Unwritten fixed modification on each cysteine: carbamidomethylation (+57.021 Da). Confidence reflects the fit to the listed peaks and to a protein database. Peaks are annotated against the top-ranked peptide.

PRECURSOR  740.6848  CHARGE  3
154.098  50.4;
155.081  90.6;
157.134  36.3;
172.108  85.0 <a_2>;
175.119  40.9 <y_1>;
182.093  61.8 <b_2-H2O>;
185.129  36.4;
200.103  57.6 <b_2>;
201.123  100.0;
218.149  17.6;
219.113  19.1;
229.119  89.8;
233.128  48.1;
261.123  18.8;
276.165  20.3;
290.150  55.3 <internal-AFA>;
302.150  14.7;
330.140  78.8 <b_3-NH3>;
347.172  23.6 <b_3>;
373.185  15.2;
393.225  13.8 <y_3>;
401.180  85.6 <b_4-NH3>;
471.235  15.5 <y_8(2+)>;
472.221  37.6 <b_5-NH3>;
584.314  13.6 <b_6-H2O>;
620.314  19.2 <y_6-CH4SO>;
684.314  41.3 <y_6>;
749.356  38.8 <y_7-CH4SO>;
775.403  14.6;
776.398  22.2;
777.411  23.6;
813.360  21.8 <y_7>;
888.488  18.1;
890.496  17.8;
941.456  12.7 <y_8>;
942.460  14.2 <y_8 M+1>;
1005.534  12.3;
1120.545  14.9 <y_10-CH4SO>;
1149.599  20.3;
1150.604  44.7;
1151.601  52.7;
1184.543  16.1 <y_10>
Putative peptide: QAFAALFDTADQKEGM(+15.99)SAFR (fairly confident)
Molecular formula: C97H146N26O32S; Monoisotopic mass: 2219.0317 Da; Mass error: +0.4 ppm; Explained intensity: 49%; Bonds covered: 8 of 19; Precursor neutral mass: 2219.033 Da

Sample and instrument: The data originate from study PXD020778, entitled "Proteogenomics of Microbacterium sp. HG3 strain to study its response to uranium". The sample comes from Microbacterium sp. Sample conditions: strain: HG3. Proteolytic enzyme: trypsin. The instrument was Q Exactive HF.